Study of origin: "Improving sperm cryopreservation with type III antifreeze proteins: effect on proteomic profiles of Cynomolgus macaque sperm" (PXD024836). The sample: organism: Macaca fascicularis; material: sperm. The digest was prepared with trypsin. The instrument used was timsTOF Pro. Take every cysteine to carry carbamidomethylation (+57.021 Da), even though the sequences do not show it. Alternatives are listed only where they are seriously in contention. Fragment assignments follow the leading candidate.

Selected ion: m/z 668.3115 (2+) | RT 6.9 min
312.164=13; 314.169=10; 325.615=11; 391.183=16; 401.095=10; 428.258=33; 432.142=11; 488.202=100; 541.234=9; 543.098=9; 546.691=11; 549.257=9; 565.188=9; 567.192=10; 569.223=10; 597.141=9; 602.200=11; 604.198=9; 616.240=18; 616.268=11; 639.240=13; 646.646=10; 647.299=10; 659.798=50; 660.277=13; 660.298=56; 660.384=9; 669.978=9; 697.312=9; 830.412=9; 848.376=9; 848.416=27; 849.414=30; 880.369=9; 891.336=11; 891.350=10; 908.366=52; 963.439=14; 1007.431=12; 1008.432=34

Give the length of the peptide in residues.
Peptide length = 11 residues.

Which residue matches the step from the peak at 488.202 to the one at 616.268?
gap=128.066; residue=glutamine (Q); residue mass=128.059

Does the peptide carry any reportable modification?
No modification to report.

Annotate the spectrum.
428.26 y4 | 848.42 y7 | 963.44 y8 | 488.20 b4 | 616.27 b5 | 908.37 b7 | 1007.43 b8 | 312.16 y3-NH3 | 830.41 y7-H2O | 891.35 b7-NH3 | 880.37 a7 | 659.80 precursor-NH3++ | 660.30 precursor-NH3++ iso1

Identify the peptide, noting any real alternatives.
RSEDQYEVPGR [secure, 99%]

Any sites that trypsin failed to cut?
1 (after R1).

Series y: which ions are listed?
y4, y7 and y8.

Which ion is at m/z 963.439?
m/z: 963.439 | Ion: y8 | Description: the last 8 residues (DQYEVPGR), charge 1+

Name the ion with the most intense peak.
m/z: 488.202 | Ion: b4 | Description: the first 4 residues (RSED), charge 1+